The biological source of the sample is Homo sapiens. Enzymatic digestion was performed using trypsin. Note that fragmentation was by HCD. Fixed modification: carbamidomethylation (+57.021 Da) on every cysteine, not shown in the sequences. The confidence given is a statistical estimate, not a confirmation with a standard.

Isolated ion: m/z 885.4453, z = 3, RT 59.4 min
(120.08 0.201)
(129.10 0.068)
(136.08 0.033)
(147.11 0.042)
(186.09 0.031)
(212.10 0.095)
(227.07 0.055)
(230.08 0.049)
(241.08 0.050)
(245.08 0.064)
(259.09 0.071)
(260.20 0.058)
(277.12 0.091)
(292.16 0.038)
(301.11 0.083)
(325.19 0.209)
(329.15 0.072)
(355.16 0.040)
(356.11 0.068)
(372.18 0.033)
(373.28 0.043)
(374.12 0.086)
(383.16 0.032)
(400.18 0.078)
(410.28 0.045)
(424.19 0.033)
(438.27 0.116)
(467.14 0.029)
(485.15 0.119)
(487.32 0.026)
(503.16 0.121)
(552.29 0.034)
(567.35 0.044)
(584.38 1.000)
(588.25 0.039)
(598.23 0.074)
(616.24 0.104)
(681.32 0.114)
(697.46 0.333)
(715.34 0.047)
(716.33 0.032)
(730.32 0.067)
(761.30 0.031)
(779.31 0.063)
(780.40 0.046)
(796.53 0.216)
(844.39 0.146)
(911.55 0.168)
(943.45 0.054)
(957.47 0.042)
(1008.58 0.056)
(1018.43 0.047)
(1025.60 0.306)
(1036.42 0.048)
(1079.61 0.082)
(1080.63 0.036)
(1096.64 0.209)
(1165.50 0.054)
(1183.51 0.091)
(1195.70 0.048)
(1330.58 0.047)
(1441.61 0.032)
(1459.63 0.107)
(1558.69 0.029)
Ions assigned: {"imm F": 120.08, "y1-H2O+": 129.10, "imm Y": 136.08, "y1+": 147.11, "internal AN": 186.09, "internal PN": 212.10, "b2-H2O+": 227.07, "internal ND": 230.08, "internal EE-H2O": 241.08, "b2+": 245.08, "internal EE": 259.09, "y2+": 260.20, "internal EF": 277.12, "internal YK": 292.16, "internal AND": 301.11, "internal IPN": 325.19, "internal NDV": 329.15, "b3-H2O+": 356.11, "y3+": 373.28, "b3+": 374.12, "internal VAND": 400.18, "internal EFF": 424.19, "internal IPNL": 438.27, "b4-H2O+": 485.15, "y4+": 487.32, "b4+": 503.16, "y5-NH3+": 567.35, "y5+": 584.38, "a5+": 588.25, "b5-H2O+": 598.23, "b5+": 616.24, "y6+": 697.46, "b11++": 730.32, "b6-H2O+": 761.30, "b6+": 779.31, "y7+": 796.53, "y8+": 911.55, "y9-NH3+": 1008.58, "b8-H2O+": 1018.43, "y9+": 1025.60, "y10-NH3+": 1079.61, "y10+": 1096.64, "b9-H2O+": 1165.50, "b9+": 1183.51, "y11+": 1195.70, "b10+": 1330.58, "b11-H2O+": 1441.61, "b11+": 1459.63, "b12+": 1558.69}
Candidates:
#1 EDEEIYKEFFEVANDVIPNLLK	almost certain, 99%
PTMs: none | Molecular formula: C122H184N26O40 | Calculated monoisotopic mass: 2653.3163 Da | Intensity explained: 87% | Bond coverage: 18 of 21 | Residues the ladder does not order: E1-D2, K7-F9